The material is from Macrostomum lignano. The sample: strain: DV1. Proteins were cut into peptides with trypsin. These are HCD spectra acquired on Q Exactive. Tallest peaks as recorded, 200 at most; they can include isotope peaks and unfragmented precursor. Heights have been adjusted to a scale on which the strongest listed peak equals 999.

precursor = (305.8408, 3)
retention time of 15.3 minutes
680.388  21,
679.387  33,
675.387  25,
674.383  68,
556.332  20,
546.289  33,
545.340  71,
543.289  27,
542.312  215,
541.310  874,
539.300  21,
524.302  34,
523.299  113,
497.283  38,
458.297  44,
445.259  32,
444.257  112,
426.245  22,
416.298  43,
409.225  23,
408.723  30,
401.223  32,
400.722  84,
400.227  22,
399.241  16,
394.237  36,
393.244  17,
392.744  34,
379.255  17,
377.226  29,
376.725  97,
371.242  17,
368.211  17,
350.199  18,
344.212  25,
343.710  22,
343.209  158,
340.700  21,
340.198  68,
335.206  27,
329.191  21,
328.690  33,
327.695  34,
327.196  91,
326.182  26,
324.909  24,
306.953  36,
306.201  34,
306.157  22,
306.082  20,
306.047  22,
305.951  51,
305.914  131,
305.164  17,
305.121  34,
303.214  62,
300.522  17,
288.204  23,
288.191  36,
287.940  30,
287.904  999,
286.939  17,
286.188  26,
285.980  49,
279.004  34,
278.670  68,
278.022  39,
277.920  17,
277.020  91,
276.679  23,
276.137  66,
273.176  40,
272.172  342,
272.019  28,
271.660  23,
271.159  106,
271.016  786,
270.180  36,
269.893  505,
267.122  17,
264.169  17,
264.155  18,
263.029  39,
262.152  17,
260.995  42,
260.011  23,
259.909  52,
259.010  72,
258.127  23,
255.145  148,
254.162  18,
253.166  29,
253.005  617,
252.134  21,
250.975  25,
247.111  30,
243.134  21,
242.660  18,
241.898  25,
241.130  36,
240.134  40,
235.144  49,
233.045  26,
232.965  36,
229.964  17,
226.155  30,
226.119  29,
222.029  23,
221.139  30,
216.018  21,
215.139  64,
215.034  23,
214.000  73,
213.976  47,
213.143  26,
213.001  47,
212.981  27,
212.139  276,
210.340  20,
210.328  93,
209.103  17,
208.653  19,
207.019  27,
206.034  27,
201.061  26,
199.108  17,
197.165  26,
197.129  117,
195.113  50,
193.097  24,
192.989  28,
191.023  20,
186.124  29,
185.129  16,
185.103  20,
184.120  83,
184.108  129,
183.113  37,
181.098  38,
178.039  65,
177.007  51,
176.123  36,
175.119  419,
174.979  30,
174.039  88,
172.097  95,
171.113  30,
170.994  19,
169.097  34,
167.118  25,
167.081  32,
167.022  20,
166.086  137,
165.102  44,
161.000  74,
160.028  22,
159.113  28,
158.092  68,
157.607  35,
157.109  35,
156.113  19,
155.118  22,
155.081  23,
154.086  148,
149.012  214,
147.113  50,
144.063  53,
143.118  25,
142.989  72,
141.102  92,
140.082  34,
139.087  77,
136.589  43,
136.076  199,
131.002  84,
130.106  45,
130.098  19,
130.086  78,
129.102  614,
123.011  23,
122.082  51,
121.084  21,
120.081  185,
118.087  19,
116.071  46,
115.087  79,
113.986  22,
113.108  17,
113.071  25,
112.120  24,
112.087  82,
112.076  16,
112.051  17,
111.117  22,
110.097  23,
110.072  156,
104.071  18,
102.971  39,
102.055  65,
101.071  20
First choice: VM(+15.99)KPTAPR
Reliability: 99%
Modifications: oxidation on M2 | Molecular formula: C39H70N12O11S | Mass error: -0.2 ppm | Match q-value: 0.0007 | Protein: Large ribosomal subunit protein eL24 (BOX15_Mlig002776g2, A0A267FR19)
Ion assignments: [(175.12, "y1"), (272.17, "y2"), (136.59, "y2²⁺"), (343.21, "y3"), (444.26, "y4"), (541.31, "y5"), (271.16, "y5²⁺"), (335.21, "y6²⁺"), (408.72, "y7²⁺"), (247.11, "b2"), (157.11, "y1-H2O"), (158.09, "y1-NH3"), (254.16, "y2-H2O"), (255.15, "y2-NH3"), (326.18, "y3-NH3"), (426.25, "y4-H2O"), (523.30, "y5-H2O"), (262.15, "y5-H2O²⁺"), (376.73, "y7-CH4SO²⁺"), (183.11, "b2-CH4SO"), (112.09, "Imm-R-NH3"), (176.12, "y1+i"), (271.66, "y5²⁺+i"), (273.18, "y2+i"), (344.21, "y3+i"), (377.23, "y7-CH4SO²⁺+i"), (409.23, "y7²⁺+i"), (445.26, "y4+i"), (524.30, "y5-H2O+i"), (542.31, "y5+i")]